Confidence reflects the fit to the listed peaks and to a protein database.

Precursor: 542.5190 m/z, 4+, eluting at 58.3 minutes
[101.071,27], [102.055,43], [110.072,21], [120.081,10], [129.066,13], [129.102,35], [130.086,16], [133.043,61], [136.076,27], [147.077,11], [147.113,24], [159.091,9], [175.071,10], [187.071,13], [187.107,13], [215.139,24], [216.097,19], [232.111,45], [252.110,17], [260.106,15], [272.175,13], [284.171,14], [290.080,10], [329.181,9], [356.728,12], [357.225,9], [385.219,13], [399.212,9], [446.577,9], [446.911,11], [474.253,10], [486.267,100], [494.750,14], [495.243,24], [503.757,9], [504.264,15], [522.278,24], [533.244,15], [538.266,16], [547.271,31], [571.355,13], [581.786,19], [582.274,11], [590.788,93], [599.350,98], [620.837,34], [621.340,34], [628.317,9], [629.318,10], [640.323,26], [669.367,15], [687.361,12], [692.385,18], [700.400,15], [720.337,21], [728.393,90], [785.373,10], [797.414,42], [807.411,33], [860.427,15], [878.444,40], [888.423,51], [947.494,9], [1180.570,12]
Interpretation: RVTELEC[+57.0215]VSSQAN[+0.9840]AVHTHK (confident)
Mods: carbamidomethylation on C7 and deamidation on N13; Calculated mass: 2166.0488 Da; Precursor error: -0.9 ppm; Share of listed intensity explained: 79%; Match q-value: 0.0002; Taxon: Homo sapiens; Observed mass: 2166.047 Da
Ion assignments: 147.113 (y1); 284.171 (y2); 385.219 (y3); 522.278 (y4); 621.340 (y5); 692.385 (y6); 807.411 (y7); 878.444 (y8); 503.757 (y9^2); 547.271 (y10^2); 1180.570 (y11); 590.788 (y11^2); 640.323 (y12^2); 720.337 (y13^2); 357.225 (b3); 486.267 (b4); 599.350 (b5); 728.393 (b6); 888.423 (b7); 129.102 (y1-H2O); 130.086 (y1-NH3); 504.264 (y4-H2O); 494.750 (y9-H2O^2); 495.243 (y9-NH3^2); 581.786 (y11-H2O^2); 582.274 (y11-NH3^2); 120.081 (b2-NH3^2); 571.355 (a5); 700.400 (a6); 860.427 (a7); 538.266 (p-NH3^4); 147.077 (SS-CO internal); 175.071 (SS internal); 187.071 (AN[+0.9840] internal); 187.107 (VS internal); 216.097 (SQ internal); 232.111 (C[+57.0215]V-CO internal); 260.106 (C[+57.0215]V internal); 290.080 (EC[+57.0215] internal); 101.071 (imm Q); 102.055 (imm E); 110.072 (imm H); 133.043 (imm C(cam))

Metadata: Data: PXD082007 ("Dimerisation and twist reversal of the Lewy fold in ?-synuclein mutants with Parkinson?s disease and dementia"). Sample species: Homo sapiens. Sample details: material: brain; extract: sarkosyl-insoluble fraction; method: label-free LC-MS/MS, Q Exactive Plus. Proteins were proteolysed with trypsin. Peptides were fragmented with HCD.